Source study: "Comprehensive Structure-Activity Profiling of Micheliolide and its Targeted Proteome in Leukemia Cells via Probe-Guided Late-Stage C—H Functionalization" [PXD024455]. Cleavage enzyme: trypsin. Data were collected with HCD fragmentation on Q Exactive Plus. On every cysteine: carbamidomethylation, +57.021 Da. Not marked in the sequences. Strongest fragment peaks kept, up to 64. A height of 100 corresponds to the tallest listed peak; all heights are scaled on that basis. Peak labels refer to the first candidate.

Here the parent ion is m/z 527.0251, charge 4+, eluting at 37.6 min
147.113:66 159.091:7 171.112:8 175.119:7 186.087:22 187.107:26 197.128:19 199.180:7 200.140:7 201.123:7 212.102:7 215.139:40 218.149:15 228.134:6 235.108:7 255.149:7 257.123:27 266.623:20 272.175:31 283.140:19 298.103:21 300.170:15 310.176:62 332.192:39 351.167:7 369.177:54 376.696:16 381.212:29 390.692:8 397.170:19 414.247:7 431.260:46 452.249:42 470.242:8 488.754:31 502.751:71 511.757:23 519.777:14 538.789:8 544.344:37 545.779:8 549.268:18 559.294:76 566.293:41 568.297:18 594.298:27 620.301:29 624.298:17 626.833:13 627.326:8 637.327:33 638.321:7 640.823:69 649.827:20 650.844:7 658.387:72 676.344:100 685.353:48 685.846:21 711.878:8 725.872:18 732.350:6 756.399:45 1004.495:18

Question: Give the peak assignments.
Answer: 147.113 [y1] | 171.112 [internal AV] | 186.087 [internal AN] | 215.139 [a2] | 235.108 [internal YA] | 257.123 [internal ANA] | 310.176 [y2] | 381.212 [y3] | 452.249 [y4] | 502.751 [b8-H2O(2+)] | 511.757 [b8(2+)] | 549.268 [y5-NH3] | 559.294 [b9-H2O(2+)] | 566.293 [y5] | 568.297 [b9(2+)] | 620.301 [y6-NH3] | 637.327 [y6] | 640.823 [b10-H2O(2+)] | 649.827 [b10(2+)] | 650.844 [y12-NH3(2+)] | 676.344 [b11-H2O(2+)] | 685.353 [b11(2+)] | 725.872 [b12-H2O(2+)] | 1004.495 [b8-H2O]

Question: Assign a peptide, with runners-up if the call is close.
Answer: ELYERPPHLYAVANAAYK
Reliability: 0.99